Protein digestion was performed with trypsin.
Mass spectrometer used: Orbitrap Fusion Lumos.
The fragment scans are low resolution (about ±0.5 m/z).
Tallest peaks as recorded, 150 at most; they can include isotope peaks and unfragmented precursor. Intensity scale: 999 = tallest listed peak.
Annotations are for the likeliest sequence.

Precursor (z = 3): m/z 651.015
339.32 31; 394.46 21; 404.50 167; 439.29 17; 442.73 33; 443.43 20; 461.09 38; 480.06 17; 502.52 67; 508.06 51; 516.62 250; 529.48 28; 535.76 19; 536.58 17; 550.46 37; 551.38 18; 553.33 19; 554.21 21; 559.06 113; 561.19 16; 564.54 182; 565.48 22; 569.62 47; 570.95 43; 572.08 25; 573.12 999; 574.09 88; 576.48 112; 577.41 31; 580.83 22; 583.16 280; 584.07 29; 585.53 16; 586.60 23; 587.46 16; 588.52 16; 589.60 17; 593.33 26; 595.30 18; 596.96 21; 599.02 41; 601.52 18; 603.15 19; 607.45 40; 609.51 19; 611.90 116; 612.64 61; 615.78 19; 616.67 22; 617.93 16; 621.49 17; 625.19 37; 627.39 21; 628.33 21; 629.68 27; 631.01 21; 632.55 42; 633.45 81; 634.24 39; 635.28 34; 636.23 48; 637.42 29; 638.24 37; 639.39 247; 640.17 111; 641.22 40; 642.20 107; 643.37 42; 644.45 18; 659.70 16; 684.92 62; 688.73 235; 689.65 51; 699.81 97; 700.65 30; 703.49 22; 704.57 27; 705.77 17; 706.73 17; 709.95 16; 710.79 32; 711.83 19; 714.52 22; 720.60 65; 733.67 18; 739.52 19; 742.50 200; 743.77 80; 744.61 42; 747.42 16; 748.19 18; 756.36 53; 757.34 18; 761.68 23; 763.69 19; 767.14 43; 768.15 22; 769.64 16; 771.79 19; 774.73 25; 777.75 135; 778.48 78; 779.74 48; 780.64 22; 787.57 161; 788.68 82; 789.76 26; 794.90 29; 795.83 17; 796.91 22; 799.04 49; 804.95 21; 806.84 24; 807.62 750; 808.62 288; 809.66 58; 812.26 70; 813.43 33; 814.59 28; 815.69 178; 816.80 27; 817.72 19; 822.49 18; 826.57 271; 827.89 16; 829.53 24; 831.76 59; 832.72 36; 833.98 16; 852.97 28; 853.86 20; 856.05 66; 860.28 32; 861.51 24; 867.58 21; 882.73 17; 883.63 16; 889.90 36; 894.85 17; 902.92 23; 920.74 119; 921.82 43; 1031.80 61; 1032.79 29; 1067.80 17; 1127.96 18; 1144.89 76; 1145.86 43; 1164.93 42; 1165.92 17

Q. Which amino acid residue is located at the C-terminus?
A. K, lysine.

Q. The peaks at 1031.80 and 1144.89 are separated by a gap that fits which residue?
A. Observed 113.09, residue mass 113.08, matched to leucine or isoleucine (L/I).

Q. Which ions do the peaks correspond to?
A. 404.50 (y7 2+), 516.62 (b9 2+), 573.12 (b10 2+), 576.48 (b5), 577.41 (b5 13C), 583.16 (y10 2+), 688.73 (y12 2+), 787.57 (b7), 788.68 (b7 13C), 807.62 (y7), 808.62 (y7 13C), 920.74 (y8), 921.82 (y8 13C), 1031.80 (b9), 1032.79 (b9 13C), 1144.89 (b10), 1145.86 (b10 13C)

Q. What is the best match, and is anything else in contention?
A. LHLPDPNPFIPTDFSLK (0.99)

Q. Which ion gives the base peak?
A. m/z 573.12 is due to b10 2+, that is, the first 10 residues (LHLPDPNPFI), charge 2+.

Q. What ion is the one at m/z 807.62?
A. The annotation at m/z 807.62 is y7, which stands for the last 7 residues (PTDFSLK), charge 1+.

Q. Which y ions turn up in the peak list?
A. y7, y8, y10 and y12.